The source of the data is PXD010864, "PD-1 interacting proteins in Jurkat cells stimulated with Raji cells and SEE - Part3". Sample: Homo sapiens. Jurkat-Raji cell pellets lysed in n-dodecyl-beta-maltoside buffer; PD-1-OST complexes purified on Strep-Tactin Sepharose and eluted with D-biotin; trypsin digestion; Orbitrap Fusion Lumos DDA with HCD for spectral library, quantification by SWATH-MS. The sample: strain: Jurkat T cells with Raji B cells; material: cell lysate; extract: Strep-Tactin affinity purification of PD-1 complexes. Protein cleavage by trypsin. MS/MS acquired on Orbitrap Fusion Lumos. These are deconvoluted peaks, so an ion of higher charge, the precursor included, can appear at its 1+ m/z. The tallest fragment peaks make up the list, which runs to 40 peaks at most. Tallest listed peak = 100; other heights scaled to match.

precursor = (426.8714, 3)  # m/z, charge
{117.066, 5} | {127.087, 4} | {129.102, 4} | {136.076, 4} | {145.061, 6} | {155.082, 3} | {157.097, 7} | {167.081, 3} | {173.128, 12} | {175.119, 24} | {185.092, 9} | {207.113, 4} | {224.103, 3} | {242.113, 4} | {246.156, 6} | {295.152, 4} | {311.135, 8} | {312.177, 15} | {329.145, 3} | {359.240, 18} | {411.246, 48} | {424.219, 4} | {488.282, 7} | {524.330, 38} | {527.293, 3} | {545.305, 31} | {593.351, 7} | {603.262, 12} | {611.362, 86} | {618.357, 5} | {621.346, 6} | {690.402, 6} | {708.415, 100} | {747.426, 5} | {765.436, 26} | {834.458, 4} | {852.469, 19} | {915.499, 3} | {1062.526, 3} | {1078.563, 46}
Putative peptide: DTKEEMGELAR
Confidence: confident, 99%
Elemental formula: C51H87N15O21S
Mass error: +0.2 ppm
Share of listed intensity explained: 17%
Cleavages seen: 7 of 10
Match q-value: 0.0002
From protein: Unconventional myosin-XVIIIa (MYO18A, Q92614)
Protein positions: 1882-1892
Organism: Homo sapiens
Measured neutral mass: 1277.592 Da
Peaks accounted for: 175.119 [y1+] | 246.156 [y2+] | 359.240 [y3+] | 488.282 [y4+] | 545.305 [y5+] | 1062.526 [y9+] | 603.262 [b5+] | 527.293 [y5-H2O+]